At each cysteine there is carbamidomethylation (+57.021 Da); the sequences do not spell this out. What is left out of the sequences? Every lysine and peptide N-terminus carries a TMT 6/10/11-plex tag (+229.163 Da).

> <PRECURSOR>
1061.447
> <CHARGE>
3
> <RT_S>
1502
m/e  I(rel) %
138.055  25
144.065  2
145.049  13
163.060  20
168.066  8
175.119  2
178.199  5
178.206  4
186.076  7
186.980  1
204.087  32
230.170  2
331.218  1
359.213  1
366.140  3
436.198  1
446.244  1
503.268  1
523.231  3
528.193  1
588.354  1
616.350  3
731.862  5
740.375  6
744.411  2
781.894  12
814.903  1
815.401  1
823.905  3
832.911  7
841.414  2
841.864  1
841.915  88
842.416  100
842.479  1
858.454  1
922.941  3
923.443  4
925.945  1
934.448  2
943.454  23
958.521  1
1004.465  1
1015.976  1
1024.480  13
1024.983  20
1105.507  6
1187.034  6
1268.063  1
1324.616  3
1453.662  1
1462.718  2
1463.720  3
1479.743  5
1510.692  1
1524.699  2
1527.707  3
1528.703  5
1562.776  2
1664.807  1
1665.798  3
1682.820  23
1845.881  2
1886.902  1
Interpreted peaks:
y1 175.119
y3 436.198
y4 523.231
b1 359.213
b2 446.244
b3 503.268
b4 616.350
b5 744.411
b6 858.454
a1 331.218
a4 588.354
HexNAc fragment oxonium 138.055
HexNAc fragment oxonium 144.065
HexNAc-2H2O oxonium 168.066
HexNAc-H2O oxonium 186.076
HexNAc oxonium 204.087
HexHexNAc oxonium 366.140
Hex2HexNAc oxonium 528.193
Y0 2+ 740.375
Y1 2+ 841.915
Y2 2+ 943.454
Y3 2+ 1024.480
Y4 2+ 1105.507
Y0 1479.743
Y1 1682.820
tag ion 230.170
Y1 2+ 13C 842.416
Y3 2+ 13C 1024.983
Best hit: ESGIQN[Glycan:HexNAc2Hex8]VSTCR
Match probability: 0.90
Elemental formula: C120[13C]4H209N20[15N]O72S; Share of listed intensity explained: 75%; Bonds covered: 9 of 10; Protein match: Scavenger receptor class B member 1 (Scarb1, Q61009); Protein positions: 325-335; Observed mass: 3181.319 Da; Order not shown by the fragments: T9-C10

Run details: Sample origin: Mus musculus. Conditions of this sample: run type: fraction series; material: liver; genotype: Hlcs floxed; time: 24 h fasted; tmt mix: eGFP-injected control and iCre-injected Hlcs liver knockout; fraction: 4. Protease: trypsin. How were the spectra acquired? On Orbitrap Fusion Lumos, using HCD.